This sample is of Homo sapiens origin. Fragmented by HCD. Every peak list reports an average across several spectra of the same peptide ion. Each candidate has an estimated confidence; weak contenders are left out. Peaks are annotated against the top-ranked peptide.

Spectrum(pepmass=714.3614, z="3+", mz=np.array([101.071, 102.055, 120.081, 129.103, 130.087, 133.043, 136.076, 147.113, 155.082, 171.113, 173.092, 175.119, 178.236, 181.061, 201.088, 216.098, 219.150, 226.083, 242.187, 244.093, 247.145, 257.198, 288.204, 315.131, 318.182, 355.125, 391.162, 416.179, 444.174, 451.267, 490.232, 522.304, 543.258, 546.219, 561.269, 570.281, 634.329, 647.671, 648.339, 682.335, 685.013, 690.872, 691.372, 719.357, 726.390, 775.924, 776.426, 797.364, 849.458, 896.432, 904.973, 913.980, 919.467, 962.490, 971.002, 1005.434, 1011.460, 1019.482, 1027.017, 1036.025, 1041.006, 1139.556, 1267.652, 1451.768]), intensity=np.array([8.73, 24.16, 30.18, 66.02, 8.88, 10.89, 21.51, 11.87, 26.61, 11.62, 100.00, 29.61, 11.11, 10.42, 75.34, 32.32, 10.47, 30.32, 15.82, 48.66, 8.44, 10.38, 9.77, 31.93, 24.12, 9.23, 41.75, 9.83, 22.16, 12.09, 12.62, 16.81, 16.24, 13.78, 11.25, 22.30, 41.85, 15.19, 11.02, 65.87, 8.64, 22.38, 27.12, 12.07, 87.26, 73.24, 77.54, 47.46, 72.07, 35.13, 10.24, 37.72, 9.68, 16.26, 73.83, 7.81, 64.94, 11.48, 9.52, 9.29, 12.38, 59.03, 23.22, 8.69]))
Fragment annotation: 102.06 imm(E) | 120.08 imm(F) | 133.04 imm(C(cam)) | 136.08 imm(Y) | 171.11 int. VA | 173.09 a2 | 175.12 y1 | 201.09 b2 | 216.10 int. EN-CO | 219.15 int. FV-CO | 226.08 int. EN-H2O | 242.19 int. LK | 244.09 int. EN | 247.15 int. FV | 257.20 int. KK | 288.20 y2 | 315.13 b3 | 318.18 int. FVA | 391.16 int. NEF | 416.18 a4 | 444.17 b4 | 451.27 y3 | 490.23 int. NEFV | 522.30 y4 | 570.28 y9^2+ | 634.33 y10^2+ | 647.67 y16^3+ | 682.34 y5 | 690.87 y11^2+ | 691.37 y11^2+ 13C | 726.39 y12^2+ | 775.92 y13^2+ | 776.43 y13^2+ 13C | 797.36 y6 | 849.46 y14^2+ | 896.43 y7 | 904.97 y15-H2O^2+ | 913.98 y15^2+ | 962.49 y16-NH3^2+ | 971.00 y16^2+ | 1011.46 y8 | 1027.02 y17-NH3^2+ | 1139.56 y9 | 1267.65 y10 | 1451.77 y12
First choice: AENEFVALKKDVDC[Carbamidomethyl]AYLR
Reliability: high
Modified residues: carbamidomethylation on C14 | Elemental formula: C94H149N25O30S | Stretches of unproven order: A1-E2